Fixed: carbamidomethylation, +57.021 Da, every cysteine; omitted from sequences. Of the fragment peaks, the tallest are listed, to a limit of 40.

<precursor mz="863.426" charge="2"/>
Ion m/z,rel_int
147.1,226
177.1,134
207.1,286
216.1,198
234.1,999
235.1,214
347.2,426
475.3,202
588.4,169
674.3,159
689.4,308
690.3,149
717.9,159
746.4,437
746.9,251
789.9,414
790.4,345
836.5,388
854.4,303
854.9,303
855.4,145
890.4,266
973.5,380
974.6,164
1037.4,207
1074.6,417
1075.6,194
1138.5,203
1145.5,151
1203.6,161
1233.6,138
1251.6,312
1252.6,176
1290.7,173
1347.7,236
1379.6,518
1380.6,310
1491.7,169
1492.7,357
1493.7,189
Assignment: none found
Precursor neutral mass: 1724.837 Da

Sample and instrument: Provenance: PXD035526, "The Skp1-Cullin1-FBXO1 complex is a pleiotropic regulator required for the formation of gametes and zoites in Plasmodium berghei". Species sampled: Plasmodium berghei anka. Experimental condition: strain: ANKA; extract: anti-HA co-immunoprecipitation. Expect fragment mass errors of up to 0.5 m/z.